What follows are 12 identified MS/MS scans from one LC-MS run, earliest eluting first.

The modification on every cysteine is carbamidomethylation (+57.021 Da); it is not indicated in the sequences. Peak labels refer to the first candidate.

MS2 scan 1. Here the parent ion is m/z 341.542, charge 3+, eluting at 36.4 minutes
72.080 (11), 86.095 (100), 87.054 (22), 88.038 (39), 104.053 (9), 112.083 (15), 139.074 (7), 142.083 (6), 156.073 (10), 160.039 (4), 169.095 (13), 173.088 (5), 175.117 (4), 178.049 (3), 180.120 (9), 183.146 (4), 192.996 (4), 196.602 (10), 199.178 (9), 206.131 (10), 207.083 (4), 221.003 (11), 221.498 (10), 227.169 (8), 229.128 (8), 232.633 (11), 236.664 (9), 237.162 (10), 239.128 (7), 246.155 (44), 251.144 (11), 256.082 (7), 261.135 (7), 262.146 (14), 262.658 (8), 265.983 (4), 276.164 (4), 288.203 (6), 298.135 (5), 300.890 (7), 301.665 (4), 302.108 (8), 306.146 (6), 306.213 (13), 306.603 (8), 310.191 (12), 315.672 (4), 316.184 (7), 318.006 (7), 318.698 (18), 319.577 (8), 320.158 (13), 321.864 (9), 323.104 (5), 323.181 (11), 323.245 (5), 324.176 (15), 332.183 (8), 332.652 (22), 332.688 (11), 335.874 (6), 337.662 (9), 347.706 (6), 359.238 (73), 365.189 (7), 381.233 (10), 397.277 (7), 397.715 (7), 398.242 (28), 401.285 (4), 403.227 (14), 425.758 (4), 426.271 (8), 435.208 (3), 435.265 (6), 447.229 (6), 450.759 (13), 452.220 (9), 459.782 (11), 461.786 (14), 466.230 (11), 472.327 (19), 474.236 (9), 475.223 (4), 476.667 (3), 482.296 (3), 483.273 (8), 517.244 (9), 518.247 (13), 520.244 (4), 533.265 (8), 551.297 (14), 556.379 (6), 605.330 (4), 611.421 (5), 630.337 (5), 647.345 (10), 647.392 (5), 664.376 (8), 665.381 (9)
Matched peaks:
- 175.117: y1
- 246.155: y2
- 359.238: y3
- 180.120: y3 2+
- 472.327: y4
- 236.664: y4 2+
- 398.242: y7 2+
- 365.189: b3
- 452.220: b4
- 551.297: b5
- 664.376: b6
- 332.688: b6 2+
- 229.128: y2-NH3
- 647.345: b6-NH3
- 324.176: b6-NH3 2+
- 87.054: a1
- 397.277: internal VLLA
- 72.080: imm(V)
- 86.095: imm(L/I)
Best hit: NLHSVLLAR (prob. 0.99)

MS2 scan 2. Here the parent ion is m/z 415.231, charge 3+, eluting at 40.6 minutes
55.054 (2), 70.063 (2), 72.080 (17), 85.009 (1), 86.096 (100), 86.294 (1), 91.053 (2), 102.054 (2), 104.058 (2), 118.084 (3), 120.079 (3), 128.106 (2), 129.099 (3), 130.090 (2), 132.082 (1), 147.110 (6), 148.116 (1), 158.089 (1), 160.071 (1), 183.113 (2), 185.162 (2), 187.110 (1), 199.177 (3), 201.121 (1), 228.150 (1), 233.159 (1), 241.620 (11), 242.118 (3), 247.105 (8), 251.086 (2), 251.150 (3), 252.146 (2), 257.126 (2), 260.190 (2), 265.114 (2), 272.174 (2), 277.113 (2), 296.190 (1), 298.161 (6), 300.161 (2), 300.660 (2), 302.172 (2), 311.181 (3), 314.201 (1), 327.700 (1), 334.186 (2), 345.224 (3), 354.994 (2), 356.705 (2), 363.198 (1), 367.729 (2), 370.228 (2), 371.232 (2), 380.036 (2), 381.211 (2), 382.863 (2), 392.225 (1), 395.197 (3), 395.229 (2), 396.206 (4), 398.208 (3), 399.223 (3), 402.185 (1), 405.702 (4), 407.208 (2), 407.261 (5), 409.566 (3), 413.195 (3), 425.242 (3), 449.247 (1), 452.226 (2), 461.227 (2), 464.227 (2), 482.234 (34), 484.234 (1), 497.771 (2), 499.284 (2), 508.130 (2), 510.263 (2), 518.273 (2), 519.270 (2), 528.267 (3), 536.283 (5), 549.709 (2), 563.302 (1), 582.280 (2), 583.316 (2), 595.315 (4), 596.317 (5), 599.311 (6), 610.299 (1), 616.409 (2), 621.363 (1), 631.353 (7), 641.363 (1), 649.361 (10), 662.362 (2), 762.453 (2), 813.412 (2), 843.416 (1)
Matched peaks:
- 395.197: y3
- 482.234: y4
- 241.620: y4 2+
- 595.315: y5
- 298.161: y5 2+
- 251.150: b2
- 449.247: b4
- 536.283: b5
- 649.361: b6
- 762.453: b7
- 425.242: b8 2+
- 158.089: y1-NH3
- 464.227: y4-H2O
- 518.273: b5-H2O
- 631.353: b6-H2O
- 621.363: a6
- 183.113: internal SI-H2O
- 201.121: internal SI
- 399.223: internal PTSI
- 70.063: imm(P)
- 86.096: imm(L/I)
Best hit: IHPTSIISGYR (prob. 0.99)

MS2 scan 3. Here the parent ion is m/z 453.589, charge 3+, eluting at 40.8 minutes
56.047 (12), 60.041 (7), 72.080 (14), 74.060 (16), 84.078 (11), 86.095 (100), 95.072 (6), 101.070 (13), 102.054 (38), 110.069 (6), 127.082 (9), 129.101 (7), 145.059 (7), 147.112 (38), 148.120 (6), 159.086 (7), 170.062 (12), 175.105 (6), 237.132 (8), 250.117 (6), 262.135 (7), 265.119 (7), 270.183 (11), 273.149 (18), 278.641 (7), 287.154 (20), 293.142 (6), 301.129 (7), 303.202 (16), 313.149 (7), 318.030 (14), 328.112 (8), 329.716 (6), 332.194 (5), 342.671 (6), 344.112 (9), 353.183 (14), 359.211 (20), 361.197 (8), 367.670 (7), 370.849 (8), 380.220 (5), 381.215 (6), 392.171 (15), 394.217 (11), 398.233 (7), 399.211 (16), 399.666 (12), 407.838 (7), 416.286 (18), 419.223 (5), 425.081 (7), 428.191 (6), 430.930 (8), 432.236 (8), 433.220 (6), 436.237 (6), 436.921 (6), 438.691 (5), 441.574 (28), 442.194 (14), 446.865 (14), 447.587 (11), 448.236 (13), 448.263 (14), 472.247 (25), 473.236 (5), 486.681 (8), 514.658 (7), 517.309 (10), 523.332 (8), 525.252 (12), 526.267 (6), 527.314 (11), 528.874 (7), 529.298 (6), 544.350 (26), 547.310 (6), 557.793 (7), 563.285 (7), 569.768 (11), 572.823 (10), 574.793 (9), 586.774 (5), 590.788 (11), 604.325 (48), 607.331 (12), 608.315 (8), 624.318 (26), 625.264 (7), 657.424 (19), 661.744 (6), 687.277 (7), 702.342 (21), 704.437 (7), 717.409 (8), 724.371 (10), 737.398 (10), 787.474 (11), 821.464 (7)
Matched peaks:
- 147.112: y1
- 74.060: y1 2+
- 303.202: y3
- 416.286: y4
- 544.350: y5
- 657.424: y6
- 472.247: b4
- 287.154: b5 2+
- 702.342: b6
- 129.101: y1-H2O
- 527.314: y5-NH3
- 278.641: b5-NH3 2+
- 342.671: b6-H2O 2+
- 399.211: b7-H2O 2+
- 447.587: prec-H2O 3+
- 270.183: internal IGV
- 72.080: imm(V)
- 86.095: imm(L/I)
- 101.070: imm(Q)
- 102.054: imm(E)
Best hit: TRDVTELQIGVK (prob. 0.90)

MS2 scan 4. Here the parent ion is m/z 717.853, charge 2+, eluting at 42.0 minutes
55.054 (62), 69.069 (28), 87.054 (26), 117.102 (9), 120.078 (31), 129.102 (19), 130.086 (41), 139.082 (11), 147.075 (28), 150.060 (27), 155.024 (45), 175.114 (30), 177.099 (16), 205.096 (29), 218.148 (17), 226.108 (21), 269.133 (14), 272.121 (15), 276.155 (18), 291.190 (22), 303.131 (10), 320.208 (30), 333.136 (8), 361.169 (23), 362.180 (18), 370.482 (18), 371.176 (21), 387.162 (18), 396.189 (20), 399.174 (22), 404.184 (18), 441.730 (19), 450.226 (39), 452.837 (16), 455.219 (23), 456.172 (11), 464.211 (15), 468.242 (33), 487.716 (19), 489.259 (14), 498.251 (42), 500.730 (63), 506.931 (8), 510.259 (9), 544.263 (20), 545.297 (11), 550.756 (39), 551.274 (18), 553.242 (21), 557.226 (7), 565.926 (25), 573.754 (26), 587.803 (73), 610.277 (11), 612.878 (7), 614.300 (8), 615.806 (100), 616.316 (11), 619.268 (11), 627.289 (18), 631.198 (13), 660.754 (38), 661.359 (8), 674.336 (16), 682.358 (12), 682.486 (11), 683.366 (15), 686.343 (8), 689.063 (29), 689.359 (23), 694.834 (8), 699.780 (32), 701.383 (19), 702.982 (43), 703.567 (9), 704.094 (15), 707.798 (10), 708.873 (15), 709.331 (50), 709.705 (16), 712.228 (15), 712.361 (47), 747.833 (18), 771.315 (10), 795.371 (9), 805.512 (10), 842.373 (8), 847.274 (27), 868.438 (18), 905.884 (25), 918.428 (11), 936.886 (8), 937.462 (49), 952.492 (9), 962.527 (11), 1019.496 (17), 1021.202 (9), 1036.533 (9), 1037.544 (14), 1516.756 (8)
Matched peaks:
- 218.148: y2
- 489.259: y5
- 661.359: y7
- 937.462: y9
- 1036.533: y10
- 615.806: y12 2+
- 205.096: b2
- 399.174: b4
- 498.251: b5
- 627.289: b6
- 573.754: b11 2+
- 129.102: y1-H2O
- 130.086: y1-NH3
- 1019.496: y10-NH3
- 510.259: y10-NH3 2+
- 177.099: a2
- 709.331: prec-NH3 2+
- 272.121: internal AEA
- 120.078: imm(F)
Best hit: GFGHVEFATAEAAK (prob. 0.99)

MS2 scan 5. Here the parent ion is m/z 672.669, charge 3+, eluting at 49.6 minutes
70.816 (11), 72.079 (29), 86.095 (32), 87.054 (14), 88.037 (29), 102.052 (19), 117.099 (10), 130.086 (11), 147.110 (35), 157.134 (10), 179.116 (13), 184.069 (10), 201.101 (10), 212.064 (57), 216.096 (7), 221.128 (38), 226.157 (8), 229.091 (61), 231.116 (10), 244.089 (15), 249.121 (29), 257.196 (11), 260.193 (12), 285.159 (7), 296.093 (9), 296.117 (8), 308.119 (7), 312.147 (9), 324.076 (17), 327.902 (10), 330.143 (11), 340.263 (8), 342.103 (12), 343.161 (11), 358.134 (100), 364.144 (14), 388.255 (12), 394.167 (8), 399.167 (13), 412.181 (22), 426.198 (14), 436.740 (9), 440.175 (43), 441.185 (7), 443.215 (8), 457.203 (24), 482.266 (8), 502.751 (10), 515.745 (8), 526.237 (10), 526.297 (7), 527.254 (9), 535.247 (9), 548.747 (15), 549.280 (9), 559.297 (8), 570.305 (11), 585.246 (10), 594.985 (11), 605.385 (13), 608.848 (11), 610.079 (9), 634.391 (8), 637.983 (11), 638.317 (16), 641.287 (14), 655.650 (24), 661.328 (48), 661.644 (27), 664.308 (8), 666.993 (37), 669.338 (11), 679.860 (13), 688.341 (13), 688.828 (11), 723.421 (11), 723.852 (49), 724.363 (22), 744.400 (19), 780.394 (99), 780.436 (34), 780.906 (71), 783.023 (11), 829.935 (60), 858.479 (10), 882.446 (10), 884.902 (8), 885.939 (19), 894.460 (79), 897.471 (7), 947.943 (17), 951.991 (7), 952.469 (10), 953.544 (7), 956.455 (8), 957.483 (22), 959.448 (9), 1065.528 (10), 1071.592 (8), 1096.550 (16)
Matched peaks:
- 260.193: y2
- 388.255: y4
- 502.751: y9 2+
- 559.297: y10 2+
- 688.341: y12 2+
- 723.852: y13 2+
- 780.394: y14 2+
- 829.935: y15 2+
- 894.460: y16 2+
- 229.091: b2
- 358.134: b3
- 457.203: b4
- 130.086: y1-NH3
- 885.939: y16-NH3 2+
- 212.064: b2-NH3
- 440.175: b4-NH3
- 87.054: a1
- 201.101: a2
- 330.143: a3
- 666.993: prec-NH3 3+
- 343.161: internal NEV
- 443.215: internal LAEE
- 72.079: imm(V)
- 86.095: imm(L/I)
- 88.037: imm(D)
Best hit: NNEVLAEEISERDEGALK (prob. 0.99)

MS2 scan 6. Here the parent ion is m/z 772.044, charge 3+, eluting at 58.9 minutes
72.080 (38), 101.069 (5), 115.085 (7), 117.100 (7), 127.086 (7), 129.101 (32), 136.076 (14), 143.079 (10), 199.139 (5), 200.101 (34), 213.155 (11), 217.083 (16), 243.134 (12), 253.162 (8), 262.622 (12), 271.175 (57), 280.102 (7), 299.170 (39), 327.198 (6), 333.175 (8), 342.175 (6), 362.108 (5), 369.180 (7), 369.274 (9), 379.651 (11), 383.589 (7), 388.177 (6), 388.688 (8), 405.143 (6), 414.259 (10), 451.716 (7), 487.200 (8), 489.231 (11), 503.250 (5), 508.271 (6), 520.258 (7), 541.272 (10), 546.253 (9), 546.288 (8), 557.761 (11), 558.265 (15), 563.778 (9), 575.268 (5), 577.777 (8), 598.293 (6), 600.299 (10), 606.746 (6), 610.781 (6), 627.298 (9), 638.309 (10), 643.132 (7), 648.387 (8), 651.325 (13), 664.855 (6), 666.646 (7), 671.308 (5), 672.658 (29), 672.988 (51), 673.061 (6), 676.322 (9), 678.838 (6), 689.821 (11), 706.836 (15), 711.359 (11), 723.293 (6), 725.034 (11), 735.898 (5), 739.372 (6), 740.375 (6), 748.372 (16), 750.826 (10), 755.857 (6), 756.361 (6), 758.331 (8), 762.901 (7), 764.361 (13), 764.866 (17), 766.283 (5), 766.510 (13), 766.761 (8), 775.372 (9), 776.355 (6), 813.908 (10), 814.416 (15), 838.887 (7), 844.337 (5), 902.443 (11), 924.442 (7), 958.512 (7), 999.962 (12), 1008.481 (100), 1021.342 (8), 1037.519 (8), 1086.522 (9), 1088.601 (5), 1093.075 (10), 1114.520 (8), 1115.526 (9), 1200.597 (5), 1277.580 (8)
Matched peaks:
- 638.309: y5
- 775.372: y6
- 1114.520: y10
- 557.761: y10 2+
- 1277.580: y11
- 764.361: y13 2+
- 813.908: y14 2+
- 1008.481: y17 2+
- 1086.522: y19 2+
- 143.079: b2
- 200.101: b3
- 299.170: b4
- 924.442: b9
- 1200.597: b11
- 758.331: y6-NH3
- 755.857: y13-NH3 2+
- 999.962: y17-NH3 2+
- 541.272: b6-H2O
- 115.085: a2
- 271.175: a4
- 489.231: internal VPYE
- 739.372: internal PYEVHI
- 72.080: imm(V)
- 136.076: imm(Y)
- 558.265: y10 2+ isotope
- 756.361: y13-NH3 2+ isotope
- 764.866: y13 2+ isotope
- 814.416: y14 2+ isotope
- 1115.526: y10 isotope
Best hit: AAGVPYEVHIYPGNAHAFMNR (prob. 0.99)

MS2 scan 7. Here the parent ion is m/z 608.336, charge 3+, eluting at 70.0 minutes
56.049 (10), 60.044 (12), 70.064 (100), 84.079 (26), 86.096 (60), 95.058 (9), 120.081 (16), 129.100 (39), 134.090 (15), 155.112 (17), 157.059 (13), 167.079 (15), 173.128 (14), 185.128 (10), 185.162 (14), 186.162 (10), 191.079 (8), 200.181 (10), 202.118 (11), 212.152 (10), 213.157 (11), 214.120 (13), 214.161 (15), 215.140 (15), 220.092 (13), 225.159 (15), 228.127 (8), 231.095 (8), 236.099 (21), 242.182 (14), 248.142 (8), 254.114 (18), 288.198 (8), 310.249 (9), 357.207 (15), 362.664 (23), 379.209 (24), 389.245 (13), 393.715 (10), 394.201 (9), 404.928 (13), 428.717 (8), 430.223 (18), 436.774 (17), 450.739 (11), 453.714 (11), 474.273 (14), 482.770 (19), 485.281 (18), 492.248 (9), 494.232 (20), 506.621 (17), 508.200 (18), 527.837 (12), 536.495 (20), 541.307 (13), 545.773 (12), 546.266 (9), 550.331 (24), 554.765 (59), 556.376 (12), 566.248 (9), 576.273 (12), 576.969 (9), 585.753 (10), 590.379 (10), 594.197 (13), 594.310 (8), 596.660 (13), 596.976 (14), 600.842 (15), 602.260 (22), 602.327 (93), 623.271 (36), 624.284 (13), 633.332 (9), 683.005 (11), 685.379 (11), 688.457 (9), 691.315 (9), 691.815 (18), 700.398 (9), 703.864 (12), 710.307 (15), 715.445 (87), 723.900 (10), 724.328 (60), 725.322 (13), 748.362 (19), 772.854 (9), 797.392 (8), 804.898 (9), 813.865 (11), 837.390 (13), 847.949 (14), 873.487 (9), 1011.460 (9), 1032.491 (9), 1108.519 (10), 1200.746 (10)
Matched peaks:
- 379.209: y3
- 494.232: y4
- 623.271: y5
- 724.328: y6
- 362.664: y6 2+
- 837.390: y7
- 1011.460: y9
- 1108.519: y10
- 554.765: y10 2+
- 847.949: y16 2+
- 242.182: b2
- 389.245: b3
- 715.445: b7
- 550.331: b11 2+
- 600.842: b12 2+
- 453.714: y8-H2O 2+
- 545.773: y10-H2O 2+
- 225.159: b2-NH3
- 485.281: b10-NH3 2+
- 602.327: prec-H2O 3+
- 231.095: internal TE
- 60.044: imm(S)
- 70.064: imm(P)
- 84.079: imm(K-NH3)
- 86.096: imm(L/I)
- 120.081: imm(F)
Best hit: KIFVGGLPSSLTEDGFR (prob. 0.90)

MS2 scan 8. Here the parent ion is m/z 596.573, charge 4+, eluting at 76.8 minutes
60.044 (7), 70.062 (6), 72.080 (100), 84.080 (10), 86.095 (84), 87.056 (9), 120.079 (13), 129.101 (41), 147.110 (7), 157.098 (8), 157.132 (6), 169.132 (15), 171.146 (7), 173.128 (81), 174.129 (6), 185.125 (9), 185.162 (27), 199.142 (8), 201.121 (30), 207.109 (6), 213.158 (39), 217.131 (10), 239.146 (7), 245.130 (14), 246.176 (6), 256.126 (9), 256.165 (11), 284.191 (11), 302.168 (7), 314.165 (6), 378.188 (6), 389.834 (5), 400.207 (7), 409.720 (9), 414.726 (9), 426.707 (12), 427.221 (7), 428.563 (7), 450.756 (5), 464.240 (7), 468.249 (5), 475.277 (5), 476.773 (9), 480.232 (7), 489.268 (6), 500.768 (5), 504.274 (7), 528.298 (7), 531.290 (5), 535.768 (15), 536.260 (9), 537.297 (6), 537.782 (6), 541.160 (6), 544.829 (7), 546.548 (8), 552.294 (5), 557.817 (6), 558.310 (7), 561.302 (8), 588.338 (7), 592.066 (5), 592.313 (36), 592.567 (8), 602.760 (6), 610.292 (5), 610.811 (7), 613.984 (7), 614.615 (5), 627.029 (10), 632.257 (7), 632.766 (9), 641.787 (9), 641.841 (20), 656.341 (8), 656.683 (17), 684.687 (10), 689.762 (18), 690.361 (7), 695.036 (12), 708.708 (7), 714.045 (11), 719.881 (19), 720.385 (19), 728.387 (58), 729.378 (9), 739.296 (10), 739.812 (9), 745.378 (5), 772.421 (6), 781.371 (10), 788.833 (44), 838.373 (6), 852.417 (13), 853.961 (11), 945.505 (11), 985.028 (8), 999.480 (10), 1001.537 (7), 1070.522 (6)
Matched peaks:
- 147.110: y1
- 489.268: y4
- 378.188: y6 2+
- 852.417: y7
- 426.707: y7 2+
- 999.480: y8
- 1070.522: y9
- 535.768: y9 2+
- 592.313: y10 2+
- 641.841: y11 2+
- 719.881: y13 2+
- 728.387: y20 3+
- 201.121: b2
- 302.168: b3
- 945.505: b9
- 129.101: y1-H2O
- 60.044: a1
- 173.128: a2
- 592.066: prec-H2O 4+
- 157.098: internal GV
- 199.142: internal VV
- 213.158: internal VL
- 256.165: internal VGV
- 70.062: imm(P)
- 72.080: imm(V)
- 84.080: imm(K-NH3)
- 86.095: imm(L/I)
- 87.056: imm(N)
- 120.079: imm(F)
- 720.385: y13 2+ isotope
Best hit: SLTDKPFGVGVVLAFPHEENVK (prob. 0.99)

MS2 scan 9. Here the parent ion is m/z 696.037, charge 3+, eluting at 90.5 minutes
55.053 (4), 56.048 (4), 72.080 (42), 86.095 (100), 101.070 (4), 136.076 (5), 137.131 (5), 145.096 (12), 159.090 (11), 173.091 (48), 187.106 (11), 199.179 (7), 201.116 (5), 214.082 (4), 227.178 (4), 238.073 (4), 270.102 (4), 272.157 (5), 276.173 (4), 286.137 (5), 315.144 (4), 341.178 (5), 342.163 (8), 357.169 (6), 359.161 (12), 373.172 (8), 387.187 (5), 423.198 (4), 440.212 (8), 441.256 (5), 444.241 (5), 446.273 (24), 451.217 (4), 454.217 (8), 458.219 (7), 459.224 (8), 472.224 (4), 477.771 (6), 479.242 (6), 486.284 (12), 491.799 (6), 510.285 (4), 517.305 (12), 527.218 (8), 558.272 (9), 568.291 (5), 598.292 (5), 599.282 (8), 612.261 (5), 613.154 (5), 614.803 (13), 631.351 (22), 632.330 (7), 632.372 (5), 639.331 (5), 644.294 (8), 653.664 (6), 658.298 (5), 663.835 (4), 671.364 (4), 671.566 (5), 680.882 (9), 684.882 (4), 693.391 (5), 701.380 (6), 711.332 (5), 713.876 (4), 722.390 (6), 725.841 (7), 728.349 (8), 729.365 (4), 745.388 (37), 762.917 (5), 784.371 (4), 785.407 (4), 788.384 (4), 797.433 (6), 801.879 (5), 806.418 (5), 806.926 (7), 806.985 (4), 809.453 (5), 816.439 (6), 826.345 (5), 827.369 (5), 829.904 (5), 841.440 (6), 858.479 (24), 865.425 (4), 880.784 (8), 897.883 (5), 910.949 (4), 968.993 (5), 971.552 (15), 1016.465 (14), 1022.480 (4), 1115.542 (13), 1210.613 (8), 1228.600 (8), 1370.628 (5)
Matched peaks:
- 446.273: y4
- 517.305: y5
- 631.351: y6
- 745.388: y7
- 858.479: y8
- 971.552: y9
- 486.284: y9 2+
- 693.391: y13 2+
- 173.091: b2
- 272.157: b3
- 387.187: b4
- 458.219: b5
- 644.294: b6
- 1016.465: b10
- 1115.542: b11
- 1228.600: b12
- 841.440: y8-NH3
- 477.771: y9-NH3 2+
- 684.882: y13-NH3 2+
- 806.418: y15-NH3 2+
- 440.212: b5-H2O
- 784.371: b8-H2O
- 1210.613: b12-H2O
- 145.096: a2
- 286.137: internal AVD
- 315.144: internal AWG
- 373.172: internal GTVD
- 72.080: imm(V)
- 86.095: imm(L/I)
- 159.090: imm(W)
- 806.926: y15-NH3 2+ isotope
Best hit: TAVDAWGTVDVLINNAGITR (prob. 0.99)

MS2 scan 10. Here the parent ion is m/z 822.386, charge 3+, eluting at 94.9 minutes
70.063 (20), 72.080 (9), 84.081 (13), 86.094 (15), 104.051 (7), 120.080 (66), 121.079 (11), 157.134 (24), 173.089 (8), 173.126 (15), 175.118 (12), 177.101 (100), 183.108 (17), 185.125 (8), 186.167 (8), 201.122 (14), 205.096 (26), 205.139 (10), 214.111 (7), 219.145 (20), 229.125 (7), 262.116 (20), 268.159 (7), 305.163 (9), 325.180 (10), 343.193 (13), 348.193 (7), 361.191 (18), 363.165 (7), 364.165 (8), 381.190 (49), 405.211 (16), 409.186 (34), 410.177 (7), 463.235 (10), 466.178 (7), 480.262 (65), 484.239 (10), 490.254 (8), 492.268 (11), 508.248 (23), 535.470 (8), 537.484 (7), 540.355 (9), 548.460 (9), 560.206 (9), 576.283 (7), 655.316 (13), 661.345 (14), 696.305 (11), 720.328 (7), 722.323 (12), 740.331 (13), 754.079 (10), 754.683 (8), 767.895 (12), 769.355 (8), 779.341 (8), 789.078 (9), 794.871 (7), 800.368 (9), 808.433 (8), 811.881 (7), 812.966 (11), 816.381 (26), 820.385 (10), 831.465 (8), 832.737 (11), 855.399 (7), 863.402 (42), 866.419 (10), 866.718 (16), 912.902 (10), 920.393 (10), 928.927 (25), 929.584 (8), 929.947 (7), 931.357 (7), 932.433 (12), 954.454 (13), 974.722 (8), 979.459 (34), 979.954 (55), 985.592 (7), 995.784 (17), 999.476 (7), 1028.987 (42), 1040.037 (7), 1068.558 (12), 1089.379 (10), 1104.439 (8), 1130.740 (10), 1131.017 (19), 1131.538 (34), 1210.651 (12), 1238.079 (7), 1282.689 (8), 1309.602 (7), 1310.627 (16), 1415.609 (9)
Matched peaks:
- 175.118: y1
- 696.305: y5
- 866.419: y7
- 1309.602: y11
- 655.316: y11 2+
- 769.355: y13 2+
- 863.402: y15 2+
- 928.927: y16 2+
- 979.459: y17 2+
- 1028.987: y18 2+
- 1131.017: y20 2+
- 205.096: b2
- 262.116: b3
- 409.186: b4
- 508.248: b5
- 740.331: b7
- 800.368: b15 2+
- 920.393: y16-NH3 2+
- 490.254: b5-H2O
- 722.323: b7-H2O
- 177.101: a2
- 381.190: a4
- 816.381: prec-H2O 3+
- 405.211: internal GFVT
- 72.080: imm(V)
- 84.081: imm(K-NH3)
- 104.051: imm(M)
- 120.080: imm(F)
- 979.954: y17 2+ isotope
Best hit: GFGFVTMSTVEEADKAVEMFNR (prob. 0.99)

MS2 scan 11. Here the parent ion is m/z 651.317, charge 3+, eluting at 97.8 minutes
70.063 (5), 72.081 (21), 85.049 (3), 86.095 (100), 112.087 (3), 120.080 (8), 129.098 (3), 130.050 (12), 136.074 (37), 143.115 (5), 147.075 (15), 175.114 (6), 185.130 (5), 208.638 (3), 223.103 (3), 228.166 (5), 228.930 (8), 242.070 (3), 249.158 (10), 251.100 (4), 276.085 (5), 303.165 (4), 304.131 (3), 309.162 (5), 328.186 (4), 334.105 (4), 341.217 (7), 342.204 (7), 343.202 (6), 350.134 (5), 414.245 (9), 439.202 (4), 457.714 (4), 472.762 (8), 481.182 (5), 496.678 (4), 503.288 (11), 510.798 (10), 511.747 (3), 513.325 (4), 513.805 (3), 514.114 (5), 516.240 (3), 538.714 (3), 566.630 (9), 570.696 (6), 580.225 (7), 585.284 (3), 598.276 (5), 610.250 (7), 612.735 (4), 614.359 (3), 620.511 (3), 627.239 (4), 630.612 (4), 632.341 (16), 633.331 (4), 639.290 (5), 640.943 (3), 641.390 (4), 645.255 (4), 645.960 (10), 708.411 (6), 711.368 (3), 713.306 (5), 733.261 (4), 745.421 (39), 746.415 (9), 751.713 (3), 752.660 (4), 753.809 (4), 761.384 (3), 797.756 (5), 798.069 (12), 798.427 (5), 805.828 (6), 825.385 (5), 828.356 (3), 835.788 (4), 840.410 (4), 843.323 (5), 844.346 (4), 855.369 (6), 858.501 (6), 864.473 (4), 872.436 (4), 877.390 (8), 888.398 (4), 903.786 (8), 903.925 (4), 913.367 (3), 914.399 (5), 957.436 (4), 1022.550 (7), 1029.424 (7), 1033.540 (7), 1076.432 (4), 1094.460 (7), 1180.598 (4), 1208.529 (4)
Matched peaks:
- 147.075: y1
- 208.638: y3 2+
- 503.288: y4
- 632.341: y5
- 745.421: y6
- 858.501: y7
- 251.100: b2
- 610.250: b5
- 844.346: b7
- 1094.460: b9
- 130.050: y1-NH3
- 913.367: b8-H2O
- 1076.432: b9-H2O
- 223.103: a2
- 334.105: internal SMD
- 86.095: imm(L/I)
- 112.087: imm(R-NH3)
- 136.074: imm(Y)
Best hit: YSMDLYASYIIESLRQ (prob. 0.90)

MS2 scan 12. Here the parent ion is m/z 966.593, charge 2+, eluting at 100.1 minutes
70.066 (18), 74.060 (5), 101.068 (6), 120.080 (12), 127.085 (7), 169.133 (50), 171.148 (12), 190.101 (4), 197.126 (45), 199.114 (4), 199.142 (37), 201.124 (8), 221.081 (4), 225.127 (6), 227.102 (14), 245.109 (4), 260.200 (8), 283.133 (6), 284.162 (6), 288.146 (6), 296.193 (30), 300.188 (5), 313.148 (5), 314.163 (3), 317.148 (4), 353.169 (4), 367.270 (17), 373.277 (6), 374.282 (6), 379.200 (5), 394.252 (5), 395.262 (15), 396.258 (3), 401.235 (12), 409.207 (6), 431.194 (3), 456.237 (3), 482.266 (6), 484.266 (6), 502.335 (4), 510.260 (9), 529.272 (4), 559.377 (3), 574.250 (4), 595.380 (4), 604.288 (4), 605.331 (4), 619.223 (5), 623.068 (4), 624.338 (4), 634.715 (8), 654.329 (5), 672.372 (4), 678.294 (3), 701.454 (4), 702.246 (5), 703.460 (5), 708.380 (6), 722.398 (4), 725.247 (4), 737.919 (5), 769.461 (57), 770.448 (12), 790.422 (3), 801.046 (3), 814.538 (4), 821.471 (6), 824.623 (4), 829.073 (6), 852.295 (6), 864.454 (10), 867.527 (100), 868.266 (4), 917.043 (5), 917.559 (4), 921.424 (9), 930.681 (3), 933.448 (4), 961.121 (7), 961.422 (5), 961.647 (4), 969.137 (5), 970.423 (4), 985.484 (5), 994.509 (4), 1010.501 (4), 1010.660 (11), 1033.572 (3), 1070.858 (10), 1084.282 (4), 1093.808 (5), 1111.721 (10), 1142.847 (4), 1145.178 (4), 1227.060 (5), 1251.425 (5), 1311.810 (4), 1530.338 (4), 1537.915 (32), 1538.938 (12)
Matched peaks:
- 260.200: y2
- 373.277: y3
- 559.377: y5
- 701.454: y7
- 814.538: y8
- 1010.660: y10
- 1111.721: y11
- 1311.810: y13
- 1537.915: y15
- 769.461: y15 2+
- 867.527: y17 2+
- 917.043: y18 2+
- 199.142: b2
- 296.193: b3
- 395.262: b4
- 708.380: b7
- 821.471: b8
- 171.148: a2
- 367.270: a4
- 169.133: internal VP-CO
- 197.126: internal VP
- 201.124: internal SI
- 227.102: internal PE
- 300.188: internal SVI
- 70.066: imm(P)
- 74.060: imm(T)
Best hit: VVPVPESITPVIAASVILK (prob. 0.99)

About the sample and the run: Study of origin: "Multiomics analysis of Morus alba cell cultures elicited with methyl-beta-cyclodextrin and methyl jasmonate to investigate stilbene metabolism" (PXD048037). Sample organism: Morus alba. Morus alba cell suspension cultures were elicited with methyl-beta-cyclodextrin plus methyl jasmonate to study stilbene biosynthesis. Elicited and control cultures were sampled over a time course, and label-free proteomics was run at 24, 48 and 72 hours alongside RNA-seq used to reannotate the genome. The digest was prepared with trypsin. Acquisition: CID on 6550 iFunnel Q-TOF LC/MS.